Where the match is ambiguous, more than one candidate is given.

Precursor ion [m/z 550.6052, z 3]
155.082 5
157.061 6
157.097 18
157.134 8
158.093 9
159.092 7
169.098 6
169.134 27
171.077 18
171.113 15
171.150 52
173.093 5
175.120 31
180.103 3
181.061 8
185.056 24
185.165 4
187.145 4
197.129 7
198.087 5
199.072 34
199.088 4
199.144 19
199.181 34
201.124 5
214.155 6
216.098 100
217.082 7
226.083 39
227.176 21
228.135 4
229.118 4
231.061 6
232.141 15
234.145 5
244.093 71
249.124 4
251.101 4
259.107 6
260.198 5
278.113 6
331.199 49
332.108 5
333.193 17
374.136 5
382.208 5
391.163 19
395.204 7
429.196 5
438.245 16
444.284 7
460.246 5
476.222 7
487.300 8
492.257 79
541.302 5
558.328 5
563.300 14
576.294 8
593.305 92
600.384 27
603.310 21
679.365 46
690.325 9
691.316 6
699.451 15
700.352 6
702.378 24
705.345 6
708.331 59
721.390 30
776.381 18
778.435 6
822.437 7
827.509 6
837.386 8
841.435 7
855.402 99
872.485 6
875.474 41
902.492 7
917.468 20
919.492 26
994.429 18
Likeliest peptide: VVDDTSNPTYNLPSK - secure
Mods: none
Monoisotopic mass: 1648.7944 Da
Precursor error: -0.4 ppm
Share of listed intensity explained: 15%
Backbone bonds with an ion: 9 of 14
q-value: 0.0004
Source protein: FAD-binding PCMH-type domain-containing protein (THAPSDRAFT_bd1810, B8LE89)
Neutral mass: 1648.794 Da
Residues the ladder does not order: T5-N7, S14-K15
Assigned peaks: y2 234.145, y3 331.199, y4 444.284, y5 558.328, y6 721.390, y7 822.437, y8 919.492, y8(2+) 460.246, b2 199.144, b4 429.196, y3-18(2+) 157.097, y5-17 541.302, a2 171.150

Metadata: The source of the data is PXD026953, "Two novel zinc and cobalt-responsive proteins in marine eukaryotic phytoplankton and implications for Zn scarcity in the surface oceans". The peptides come from proteins digested with trypsin. MS/MS acquired on Q Exactive.